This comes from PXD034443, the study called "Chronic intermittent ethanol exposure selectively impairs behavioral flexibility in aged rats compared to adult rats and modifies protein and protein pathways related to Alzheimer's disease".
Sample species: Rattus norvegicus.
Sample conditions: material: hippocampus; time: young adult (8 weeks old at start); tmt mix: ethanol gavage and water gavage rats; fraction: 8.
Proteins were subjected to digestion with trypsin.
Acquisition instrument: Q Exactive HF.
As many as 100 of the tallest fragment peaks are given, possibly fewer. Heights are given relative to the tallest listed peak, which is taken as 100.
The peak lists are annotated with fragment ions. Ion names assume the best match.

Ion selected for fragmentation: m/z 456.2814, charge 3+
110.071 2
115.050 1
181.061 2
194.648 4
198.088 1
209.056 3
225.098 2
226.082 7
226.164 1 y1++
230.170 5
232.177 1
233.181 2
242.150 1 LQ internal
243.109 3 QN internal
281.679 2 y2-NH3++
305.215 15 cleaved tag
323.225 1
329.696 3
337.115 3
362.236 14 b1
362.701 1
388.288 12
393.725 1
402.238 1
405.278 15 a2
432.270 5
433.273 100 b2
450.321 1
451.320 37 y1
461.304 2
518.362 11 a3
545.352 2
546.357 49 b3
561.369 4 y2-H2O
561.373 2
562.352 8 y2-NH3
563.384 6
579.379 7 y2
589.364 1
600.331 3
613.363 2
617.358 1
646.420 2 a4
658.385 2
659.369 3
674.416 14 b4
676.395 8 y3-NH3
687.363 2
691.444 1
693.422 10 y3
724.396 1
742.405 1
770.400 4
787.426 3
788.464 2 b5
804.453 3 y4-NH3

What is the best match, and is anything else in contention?
[TMTpro]-GALQNQK[TMTpro], 99%

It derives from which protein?
Glutamate receptor ionotropic, NMDA 1 (Grin1, P35439), residues 907 to 913.

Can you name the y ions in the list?
y1, y2 and y3.